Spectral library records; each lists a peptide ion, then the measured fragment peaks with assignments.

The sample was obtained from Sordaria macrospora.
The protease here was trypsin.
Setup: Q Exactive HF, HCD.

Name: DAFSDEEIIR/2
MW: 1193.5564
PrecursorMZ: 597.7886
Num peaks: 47
84.045 2 immonium E-H2O
84.081 2
85.364 1
86.097 10 immonium L/I
88.040 1 a1
88.185 1
95.392 1
95.712 1
95.717 1
99.056 1
102.055 2 immonium E
103.055 5
110.072 4
120.081 100 immonium F
120.089 2
124.558 1
129.102 6
130.086 1
136.076 3
141.066 4
147.113 2
159.077 24 a2
162.091 1
175.119 12 y1
187.072 14 b2
207.113 6 FS-CO internal
222.425 2
235.107 4 FS internal
271.176 2 y2-NH3
288.202 5 y2
289.119 2
305.092 2
332.119 1
334.140 2 b3
374.122 1 DEE internal
397.483 1
401.287 6 y3
461.156 2
530.328 8 y4
600.058 1
659.374 16 y5
774.402 17 y6
808.187 1
843.408 1 y7-H2O
861.435 41 y7
871.417 1
1008.497 10 y8
Confidence: almost certain, 99%

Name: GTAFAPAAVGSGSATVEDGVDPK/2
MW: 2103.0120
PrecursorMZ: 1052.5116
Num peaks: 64
147.113 5 y1
167.081 13
169.097 28 AP internal
186.088 18
191.119 13 AF-CO internal
212.104 50 b3-H2O
219.113 15 AF internal
223.155 5
226.155 7 y2-H2O
230.114 8 b3
238.119 14
240.135 48 APA internal
244.166 100 y2
255.145 4
283.141 20
301.150 14 VGSG internal
311.173 6 APAA internal
311.208 22
329.145 8
332.158 11
339.204 18 PAAV internal
349.186 8 a4
359.182 5
377.184 6 b4
385.189 6
402.215 16
403.200 20
410.239 6
420.224 15 a5
430.206 25 b5-H2O
448.220 15 b5
458.240 4
483.257 5 PAAVGS internal
515.286 28 y5
542.259 15
598.294 5 b7-H2O
613.300 5
630.314 6 y6
743.407 40
759.351 14 y7
768.403 5 b9-H2O
814.435 7
885.477 6
931.390 6
959.472 5 y9
1018.428 5
1075.452 39
1142.540 11
1174.552 29 y12
1213.580 7
1245.571 5
1261.583 6 y13
1277.573 15
1318.618 49 y14
1375.676 5
1395.637 6
1413.645 57
1415.619 5
1417.663 20 y15
1426.674 5
1488.714 8 y16
1489.718 12 y16 isotope
1490.684 15
1656.812 44 y18
Confidence: almost certain, 99%

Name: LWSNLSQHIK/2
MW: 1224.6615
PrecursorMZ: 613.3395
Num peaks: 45
86.097 47 immonium L/I
98.593 4
110.072 6 immonium H
113.108 6
120.081 5
129.102 6 y1-H2O
130.065 21
132.081 21
141.102 100
146.687 4
147.114 14 y1
159.078 5
159.092 39 immonium W
170.059 5
175.119 14
181.098 5
187.087 22
202.082 6 SN internal
224.210 6
226.156 67
251.151 9 HI internal
254.150 17
257.162 4
260.199 5 y2
272.176 50 a2
274.118 7 WS internal
300.171 32 b2
332.160 9
397.257 23 y3
417.251 4
466.235 5
482.281 6
611.326 5
625.322 4
639.316 6
667.319 9
725.430 8 y6
769.394 5
780.395 8
782.439 6
812.455 6
836.379 5
839.474 8 y7
926.508 71 y8
1065.982 5
Confidence: almost certain, 98%